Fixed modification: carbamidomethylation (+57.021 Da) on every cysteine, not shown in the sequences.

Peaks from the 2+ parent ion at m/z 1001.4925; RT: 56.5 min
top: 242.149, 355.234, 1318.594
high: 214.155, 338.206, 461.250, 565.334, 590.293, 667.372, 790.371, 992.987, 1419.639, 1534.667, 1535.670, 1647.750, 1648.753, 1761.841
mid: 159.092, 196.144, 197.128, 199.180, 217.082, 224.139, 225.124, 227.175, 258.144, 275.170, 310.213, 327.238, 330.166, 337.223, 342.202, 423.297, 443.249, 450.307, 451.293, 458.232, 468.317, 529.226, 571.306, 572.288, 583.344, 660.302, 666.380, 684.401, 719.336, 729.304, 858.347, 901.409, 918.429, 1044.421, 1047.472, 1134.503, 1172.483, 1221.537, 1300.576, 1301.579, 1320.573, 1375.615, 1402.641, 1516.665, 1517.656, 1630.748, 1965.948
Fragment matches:
1318.594 → y11
355.234 → b3
242.149 → b2
214.155 → a2
1535.670 → y13 M+1
1534.667 → y13
1419.639 → y12
1648.753 → y14 M+1
338.206 → b3-NH3
565.334 → b5-H2O
1647.750 → y14
590.293 → y4
461.250 → y3
790.371 → y6
667.372 → b6-NH3
342.202 → LLD internal
719.336 → y5
337.223 → b3-H2O
1221.537 → y10
1134.503 → y9
224.139 → b2-H2O
918.429 → y7
217.082 → DT internal
227.175 → LL internal
330.166 → LDT internal
451.293 → b4-NH3
529.226 → PSSEQ internal
1517.656 → y13-H2O M+1
901.409 → y7-NH3
258.144 → y2-NH3
1301.579 → y11-H2O M+1
199.180 → LL-CO internal
666.380 → b6-H2O
1300.576 → y11-H2O
572.288 → y4-H2O
468.317 → b4
225.124 → b2-NH3
443.249 → LLDT internal
1516.665 → y13-H2O
159.092 → W immonium
450.307 → b4-H2O
1047.472 → y8
275.170 → y2
583.344 → b5
327.238 → a3
Peptide candidates:
1. QLLLDTPSSEQAEEWQK (99%)
Mods: none
Formula: C87H136N22O32
Bonds covered: 14 of 16
Source protein: Uncharacterized protein (SMACR_02840, A0A8S8ZV32)
Protein's organism: Sordaria macrospora
Measured neutral mass: 2000.970 Da

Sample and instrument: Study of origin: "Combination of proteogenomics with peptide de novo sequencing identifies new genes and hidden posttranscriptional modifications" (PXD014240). Source organism: Sordaria macrospora. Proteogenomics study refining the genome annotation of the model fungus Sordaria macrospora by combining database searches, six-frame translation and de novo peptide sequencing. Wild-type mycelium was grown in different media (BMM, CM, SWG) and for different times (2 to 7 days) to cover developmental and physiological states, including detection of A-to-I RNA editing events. The sample: strain: R19027 (wild type); genotype: wild type; genome: PRJNA391581; material: mycelium; time: 7 days; medium: BMM liquid medium; method: trypsin digestion, pH 8. The proteins were cleaved with trypsin.